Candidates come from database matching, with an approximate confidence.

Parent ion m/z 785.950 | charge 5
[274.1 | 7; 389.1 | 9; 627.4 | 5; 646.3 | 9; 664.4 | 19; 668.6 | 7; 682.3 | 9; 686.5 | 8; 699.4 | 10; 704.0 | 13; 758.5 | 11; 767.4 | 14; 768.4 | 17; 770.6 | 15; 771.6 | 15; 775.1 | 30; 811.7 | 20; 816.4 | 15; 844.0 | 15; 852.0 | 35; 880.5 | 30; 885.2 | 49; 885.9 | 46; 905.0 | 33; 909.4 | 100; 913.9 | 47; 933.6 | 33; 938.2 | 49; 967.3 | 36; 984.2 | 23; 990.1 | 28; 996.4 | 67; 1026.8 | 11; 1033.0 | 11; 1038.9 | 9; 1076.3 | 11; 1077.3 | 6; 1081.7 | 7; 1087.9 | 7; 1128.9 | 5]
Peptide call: SWDFGAFQSSSATDSSM[Oxidation]EEIFQHLMAYHQEASKR via the M+1 peak [0.75]
Observed mass: 3924.714 Da (M+1 peak)
Peak annotations:
[274.1 | 7 (b2); 389.1 | 9 (b3); 627.4 | 5 (?); 646.3 | 9 (b6-H2O); 664.4 | 19 (b6); 668.6 | 7 (?); 682.3 | 9 (?); 686.5 | 8 (?); 699.4 | 10 (?); 704.0 | 13 (?); 758.5 | 11 (?); 767.4 | 14 (?); 768.4 | 17 (?); 770.6 | 15 (?); 771.6 | 15 (?); 775.1 | 30 (?); 811.7 | 20 (?); 816.4 | 15 (?); 844.0 | 15 (?); 852.0 | 35 (y21 3+); 880.5 | 30 (?); 885.2 | 49 (?); 885.9 | 46 (y22 3+); 905.0 | 33 (b17 2+); 909.4 | 100 (y23 3+); 913.9 | 47 (?); 933.6 | 33 (?); 938.2 | 49 (y24 3+); 967.3 | 36 (y25 3+); 984.2 | 23 (?); 990.1 | 28 (?); 996.4 | 67 (y26 3+); 1026.8 | 11 (?); 1033.0 | 11 (?); 1038.9 | 9 (y27 3+); 1076.3 | 11 (?); 1077.3 | 6 (?); 1081.7 | 7 (b20-H2O 2+); 1087.9 | 7 (y28 3+); 1128.9 | 5 (?)]

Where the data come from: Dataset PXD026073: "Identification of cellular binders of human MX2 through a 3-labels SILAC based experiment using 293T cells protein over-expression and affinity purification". Taxon: Homo sapiens. Protease for the digest: trypsin. Measurements were performed with LTQ Orbitrap Velos as the instrument. The fragment scans are low resolution (about ±0.5 m/z).